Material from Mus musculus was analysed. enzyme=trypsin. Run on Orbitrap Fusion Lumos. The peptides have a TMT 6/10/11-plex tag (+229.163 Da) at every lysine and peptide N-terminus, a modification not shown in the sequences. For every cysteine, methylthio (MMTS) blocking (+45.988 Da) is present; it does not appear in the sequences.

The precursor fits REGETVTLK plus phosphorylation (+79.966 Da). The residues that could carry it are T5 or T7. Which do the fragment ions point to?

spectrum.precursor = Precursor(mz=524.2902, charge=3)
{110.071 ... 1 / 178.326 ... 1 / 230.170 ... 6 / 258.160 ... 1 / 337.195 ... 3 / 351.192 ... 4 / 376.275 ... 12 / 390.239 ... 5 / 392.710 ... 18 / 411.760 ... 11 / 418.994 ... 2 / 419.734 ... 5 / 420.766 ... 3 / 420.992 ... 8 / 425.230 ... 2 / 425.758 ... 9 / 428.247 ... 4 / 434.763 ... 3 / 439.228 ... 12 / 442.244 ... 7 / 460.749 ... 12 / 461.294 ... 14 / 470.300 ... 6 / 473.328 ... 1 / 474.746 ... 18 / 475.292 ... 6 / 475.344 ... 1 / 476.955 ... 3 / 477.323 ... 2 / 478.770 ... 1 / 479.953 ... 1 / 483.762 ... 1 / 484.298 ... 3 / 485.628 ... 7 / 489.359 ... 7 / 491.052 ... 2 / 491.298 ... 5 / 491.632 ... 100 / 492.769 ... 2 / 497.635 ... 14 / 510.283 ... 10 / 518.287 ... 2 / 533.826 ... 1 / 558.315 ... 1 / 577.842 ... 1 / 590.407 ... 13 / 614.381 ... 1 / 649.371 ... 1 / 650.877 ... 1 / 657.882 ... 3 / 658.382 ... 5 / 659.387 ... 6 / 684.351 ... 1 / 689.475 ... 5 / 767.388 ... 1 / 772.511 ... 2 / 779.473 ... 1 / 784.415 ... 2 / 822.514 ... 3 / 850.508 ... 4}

Assigned site T5: REGET(+79.97)VTLK. Modification at T5 explains y3 at 590.407 and y4 at 689.475; modification at T7 does not.

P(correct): 0.99
Fragment ions: 230.170 -> cleaved tag; 258.160 -> b2++; 351.192 -> b4++; 376.275 -> y1; 392.710 -> b5-H3PO4++; 442.244 -> b6-H3PO4++; 489.359 -> y2; 491.632 -> parent-H3PO4+++; 492.769 -> b7-H3PO4++; 518.287 -> parent-H2O+++; 590.407 -> y3; 684.351 -> b4-NH3; 689.475 -> y4; 772.511 -> y5-H3PO4; 784.415 -> b5-H3PO4